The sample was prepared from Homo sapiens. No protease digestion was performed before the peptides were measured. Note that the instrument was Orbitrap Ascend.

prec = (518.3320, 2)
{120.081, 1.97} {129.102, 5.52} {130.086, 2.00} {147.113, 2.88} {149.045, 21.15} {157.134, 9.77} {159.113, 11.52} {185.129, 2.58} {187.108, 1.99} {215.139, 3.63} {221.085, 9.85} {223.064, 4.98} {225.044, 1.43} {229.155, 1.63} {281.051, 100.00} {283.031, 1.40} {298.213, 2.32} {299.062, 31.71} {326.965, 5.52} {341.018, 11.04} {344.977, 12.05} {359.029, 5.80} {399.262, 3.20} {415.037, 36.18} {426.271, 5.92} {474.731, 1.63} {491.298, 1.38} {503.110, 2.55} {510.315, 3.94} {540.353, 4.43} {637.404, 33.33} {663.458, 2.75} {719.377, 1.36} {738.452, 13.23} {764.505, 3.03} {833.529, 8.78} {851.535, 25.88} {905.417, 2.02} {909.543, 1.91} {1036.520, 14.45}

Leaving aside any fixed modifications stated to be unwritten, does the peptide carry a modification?
None to report.

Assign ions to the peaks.
  129.10 y1-H2O
  130.09 y1-NH3
  147.11 y1
  157.13 a2
  185.13 b2
  298.21 b3
  399.26 b4
  426.27 y8++
  491.30 int. PPPAK
  540.35 y5
  637.40 y6
  738.45 y7
  833.53 y8-H2O
  851.54 y8

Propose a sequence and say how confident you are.
AIITPPPAKK
Probability correct: 99%

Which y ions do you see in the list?
y1, y5, y6, y7 and y8.

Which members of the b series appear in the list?
b2, b3 and b4.

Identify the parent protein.
Core histone macro-H2A.1 (MACROH2A1, O75367), residues 126 to 135.

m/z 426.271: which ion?
The peak at m/z 426.271 belongs to y8++, i.e. the last 8 residues (ITPPPAKK), charge 2+.